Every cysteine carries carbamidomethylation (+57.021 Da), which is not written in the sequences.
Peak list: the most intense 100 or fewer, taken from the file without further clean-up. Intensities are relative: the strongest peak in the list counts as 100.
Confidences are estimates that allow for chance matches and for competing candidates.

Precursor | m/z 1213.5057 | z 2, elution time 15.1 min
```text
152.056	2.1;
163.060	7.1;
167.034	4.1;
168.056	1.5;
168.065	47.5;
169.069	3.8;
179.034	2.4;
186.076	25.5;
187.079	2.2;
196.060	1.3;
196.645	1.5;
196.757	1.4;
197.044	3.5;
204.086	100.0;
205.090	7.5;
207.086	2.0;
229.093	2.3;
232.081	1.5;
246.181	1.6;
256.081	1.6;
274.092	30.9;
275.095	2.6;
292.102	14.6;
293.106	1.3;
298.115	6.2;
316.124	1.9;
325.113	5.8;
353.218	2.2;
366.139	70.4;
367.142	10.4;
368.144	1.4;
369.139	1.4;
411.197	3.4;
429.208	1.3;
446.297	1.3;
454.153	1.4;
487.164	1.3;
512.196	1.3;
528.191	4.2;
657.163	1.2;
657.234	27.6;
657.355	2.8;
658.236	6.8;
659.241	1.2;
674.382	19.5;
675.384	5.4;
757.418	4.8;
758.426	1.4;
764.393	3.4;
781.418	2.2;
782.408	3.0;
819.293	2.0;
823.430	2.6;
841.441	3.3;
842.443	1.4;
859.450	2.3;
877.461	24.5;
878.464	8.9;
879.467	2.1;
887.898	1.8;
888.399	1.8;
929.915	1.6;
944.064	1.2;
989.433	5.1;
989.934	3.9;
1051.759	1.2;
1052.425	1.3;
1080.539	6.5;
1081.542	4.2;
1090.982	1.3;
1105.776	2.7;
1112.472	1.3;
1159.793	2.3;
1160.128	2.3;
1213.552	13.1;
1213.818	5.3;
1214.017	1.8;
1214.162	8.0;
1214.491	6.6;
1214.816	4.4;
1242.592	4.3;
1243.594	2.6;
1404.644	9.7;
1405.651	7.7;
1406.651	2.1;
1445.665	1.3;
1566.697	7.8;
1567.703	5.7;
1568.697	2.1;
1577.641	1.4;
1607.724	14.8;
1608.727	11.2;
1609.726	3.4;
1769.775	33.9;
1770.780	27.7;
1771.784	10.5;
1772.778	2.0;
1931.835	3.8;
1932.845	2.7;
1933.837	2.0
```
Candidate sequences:
* GGNLSVK carrying about 1752 Da of N-glycan of unsettled composition (prob. 0.90)
Neutral mass: 2424.997 Da
Assigned peaks: 204.086 oxonium HexNAc; 366.139 oxonium HexHexNAc; 168.065 oxonium HexNAc-2H2O; 274.092 oxonium NeuAc-H2O; 657.234 oxonium HexHexNAcNeuAc; 186.076 oxonium HexNAc-H2O; 877.461 Y1; 674.382 Y0; 292.102 oxonium NeuAc; 367.142 oxonium HexHexNAc M+1; 1404.644 Y4; 878.464 Y1 M+1; 1566.697 Y5; 1405.651 Y4 M+1; 205.090 oxonium HexNAc M+1; 658.236 oxonium HexHexNAcNeuAc M+1; 1080.539 Y2; 1567.703 Y5 M+1; 675.384 Y0 M+1; 1242.592 Y3; 1081.542 Y2 M+1; 528.191 oxonium Hex2HexNAc; 169.069 oxonium HexNAc-2H2O M+1; 411.197 b5-H2O; 275.095 oxonium NeuAc-H2O M+1; 1243.594 Y3 M+1; 229.093 b3; 187.079 oxonium HexNAc-H2O M+1; 1568.697 Y5 M+2; 879.467 Y1 M+2; 1406.651 Y4 M+2; 246.181 y2; 368.144 oxonium HexHexNAc M+2; 446.297 y4; 293.106 oxonium NeuAc M+1; 429.208 b5; 659.241 oxonium HexHexNAcNeuAc M+2

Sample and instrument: Enzymatic digestion was performed using trypsin. Fragment ions were generated by HCD.